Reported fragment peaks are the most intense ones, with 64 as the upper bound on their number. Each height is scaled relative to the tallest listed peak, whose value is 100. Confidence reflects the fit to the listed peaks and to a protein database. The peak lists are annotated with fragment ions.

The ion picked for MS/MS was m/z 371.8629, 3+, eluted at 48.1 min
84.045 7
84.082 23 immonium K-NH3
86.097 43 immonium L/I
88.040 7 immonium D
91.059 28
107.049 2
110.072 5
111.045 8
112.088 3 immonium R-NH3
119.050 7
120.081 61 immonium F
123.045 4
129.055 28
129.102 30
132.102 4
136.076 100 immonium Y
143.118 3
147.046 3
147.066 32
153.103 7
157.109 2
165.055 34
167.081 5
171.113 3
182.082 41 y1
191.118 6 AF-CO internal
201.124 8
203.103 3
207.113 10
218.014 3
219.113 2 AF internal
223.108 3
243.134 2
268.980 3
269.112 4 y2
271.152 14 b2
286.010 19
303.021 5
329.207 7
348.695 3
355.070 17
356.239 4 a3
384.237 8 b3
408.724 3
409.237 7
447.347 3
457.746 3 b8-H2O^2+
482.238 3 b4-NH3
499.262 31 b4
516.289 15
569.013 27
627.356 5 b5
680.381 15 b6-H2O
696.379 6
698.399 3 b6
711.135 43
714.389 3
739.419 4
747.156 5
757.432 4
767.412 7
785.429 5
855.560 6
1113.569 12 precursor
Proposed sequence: RNLDKAFSY
Estimated probability: 99%
Calculated mass: 1112.5615 Da | Precursor error: +4.9 ppm | Intensity explained: 47% | Backbone bonds with an ion: 7 of 8 | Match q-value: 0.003 | Species: Homo sapiens | Precursor neutral mass: 1112.567 Da | Order taken from the database: R1-N2

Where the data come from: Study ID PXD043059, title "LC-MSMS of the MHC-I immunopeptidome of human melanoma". Sample organism: Homo sapiens. The sample: extract: MHC class I immunoprecipitated peptides. Keep in mind that nobody digested this sample with a protease before measuring it. Instrument used: orbitrap.